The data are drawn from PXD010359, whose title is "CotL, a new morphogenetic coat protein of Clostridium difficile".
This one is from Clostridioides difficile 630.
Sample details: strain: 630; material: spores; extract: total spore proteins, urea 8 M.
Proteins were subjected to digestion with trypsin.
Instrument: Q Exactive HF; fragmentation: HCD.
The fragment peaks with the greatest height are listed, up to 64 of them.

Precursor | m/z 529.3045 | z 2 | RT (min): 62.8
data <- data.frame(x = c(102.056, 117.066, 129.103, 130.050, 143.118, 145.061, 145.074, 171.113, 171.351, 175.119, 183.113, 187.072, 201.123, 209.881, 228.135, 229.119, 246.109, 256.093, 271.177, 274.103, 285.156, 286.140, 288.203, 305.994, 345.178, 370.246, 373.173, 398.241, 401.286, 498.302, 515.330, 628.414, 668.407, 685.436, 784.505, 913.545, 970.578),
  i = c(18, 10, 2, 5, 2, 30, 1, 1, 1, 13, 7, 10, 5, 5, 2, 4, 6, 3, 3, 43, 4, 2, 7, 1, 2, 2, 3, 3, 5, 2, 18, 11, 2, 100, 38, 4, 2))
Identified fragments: 685.436: y6, 274.103: b3, 784.505: y7, 145.061: b2, 102.056: imm(E), 515.330: y4, 175.119: y1, 628.414: y5, 187.072: internal-GE, 117.066: a2, 288.203: y2, 246.109: a3, 401.286: y3, 201.123: internal-EV-CO, 229.119: internal-EV, 913.545: y8, 285.156: internal-GLN, 256.093: b3-H2O, 373.173: b4, 398.241: internal-GLNI, 271.177: y2-NH3, 345.178: a4, 668.407: y6-NH3, 228.135: internal-LN, 498.302: y4-NH3, 286.140: internal-GEV, 970.578: y9, 143.118: internal-GL-CO, 171.113: internal-GL
First choice: SGEVGLNILR
Probability correct: 0.99
Chemical formula: C45H80N14O15 | Calculated mass: 1056.5928 Da | Precursor error: +1.6 ppm | Explained intensity: 93% | Cleavages seen: 9 of 9 | Source protein: Imidazole glycerol phosphate synthase subunit HisH (hisH, Q18C72) | Protein's organism: Clostridioides difficile | Precursor neutral mass: 1056.594 Da